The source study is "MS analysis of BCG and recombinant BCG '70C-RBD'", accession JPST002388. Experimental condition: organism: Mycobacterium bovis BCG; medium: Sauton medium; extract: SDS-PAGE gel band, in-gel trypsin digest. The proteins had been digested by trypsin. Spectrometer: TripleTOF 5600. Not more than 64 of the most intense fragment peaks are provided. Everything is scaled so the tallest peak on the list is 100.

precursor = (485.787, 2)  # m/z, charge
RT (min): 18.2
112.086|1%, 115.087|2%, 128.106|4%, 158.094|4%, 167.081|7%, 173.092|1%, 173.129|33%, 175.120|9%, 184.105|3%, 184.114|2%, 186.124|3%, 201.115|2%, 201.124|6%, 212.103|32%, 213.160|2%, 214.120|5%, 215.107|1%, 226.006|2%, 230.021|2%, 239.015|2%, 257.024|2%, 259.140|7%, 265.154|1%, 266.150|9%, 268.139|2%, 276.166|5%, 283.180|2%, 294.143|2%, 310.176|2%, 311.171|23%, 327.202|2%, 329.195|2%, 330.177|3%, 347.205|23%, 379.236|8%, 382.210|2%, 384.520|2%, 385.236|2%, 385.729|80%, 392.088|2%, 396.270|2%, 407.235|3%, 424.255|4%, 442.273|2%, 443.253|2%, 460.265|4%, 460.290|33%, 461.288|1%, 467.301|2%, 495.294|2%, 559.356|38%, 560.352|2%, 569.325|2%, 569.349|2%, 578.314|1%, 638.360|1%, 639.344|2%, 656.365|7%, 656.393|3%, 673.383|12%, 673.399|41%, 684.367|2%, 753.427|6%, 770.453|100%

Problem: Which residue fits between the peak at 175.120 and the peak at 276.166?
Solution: The match is threonine (T): gap 101.046, residue mass 101.048.

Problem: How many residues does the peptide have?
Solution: It has 9 residues.

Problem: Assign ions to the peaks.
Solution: {"112.09": "immonium R-NH3", "158.09": "y1-NH3", "173.09": "internal-AT", "173.13": "a2", "175.12": "y1", "186.12": "internal-NV-CO", "201.12": "b2", "212.10": "internal-PN", "213.16": "internal-VL", "214.12": "internal-NV", "259.14": "y2-NH3", "276.17": "y2", "311.17": "internal-PNV", "327.20": "internal-NVL", "329.20": "y3-H2O", "330.18": "y3-NH3", "347.21": "y3", "385.73": "y7++", "424.26": "internal-IPNV", "442.27": "y8++", "460.29": "y4", "495.29": "internal-PNVLA", "559.36": "y5", "673.40": "y6", "753.43": "y7-NH3", "770.45": "y7"}

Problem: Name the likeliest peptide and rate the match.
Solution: SIPNVLATR (99%)

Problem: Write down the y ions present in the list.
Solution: y1, y2, y3, y4, y5, y6, y7 and y8.

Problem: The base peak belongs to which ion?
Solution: Peak m/z 770.453 -> y7: the last 7 residues (PNVLATR), charge 1+.

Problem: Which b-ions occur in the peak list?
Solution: b2.

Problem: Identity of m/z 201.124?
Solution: m/z 201.124 = b2; the first 2 residues (SI), charge 1+.